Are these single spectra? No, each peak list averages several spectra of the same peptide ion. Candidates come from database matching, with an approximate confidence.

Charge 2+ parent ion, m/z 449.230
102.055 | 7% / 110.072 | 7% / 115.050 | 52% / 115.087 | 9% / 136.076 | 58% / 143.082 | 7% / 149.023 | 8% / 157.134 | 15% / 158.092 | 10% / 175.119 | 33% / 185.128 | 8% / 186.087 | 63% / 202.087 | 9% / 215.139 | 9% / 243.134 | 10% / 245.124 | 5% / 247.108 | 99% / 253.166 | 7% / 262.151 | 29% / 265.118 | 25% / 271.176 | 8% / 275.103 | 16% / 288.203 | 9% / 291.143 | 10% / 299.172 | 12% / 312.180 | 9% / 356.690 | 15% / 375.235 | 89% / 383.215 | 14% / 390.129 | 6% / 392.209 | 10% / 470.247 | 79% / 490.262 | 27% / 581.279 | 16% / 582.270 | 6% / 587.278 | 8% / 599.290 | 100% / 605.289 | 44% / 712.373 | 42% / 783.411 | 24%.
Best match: [+43.0058]-AALESAHR (prob. 99%)
Modified residues: carbamylation on the N-terminus; Source protein: S-(hydroxymethyl)glutathione dehydrogenase (frmA, P25437); Position in protein: 272-279; Order not shown by the fragments: none
Annotation:
175.119	y1
312.180	y2
383.215	y3
470.247	y4
599.290	y5
712.373	y6
356.690	y6^2
783.411	y7
392.209	y7^2
115.050	b1
186.087	b2
299.172	b3
581.279	y5-18
291.143	y5-18^2
158.092	a2
271.176	a3
157.134	int(AL-28)
185.128	int(AL)
215.139	int(LE-28)
243.134	int(LE)
102.055	immonium E
110.072	immonium H

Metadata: Source organism: Escherichia coli. The experiment used HCD for fragmentation.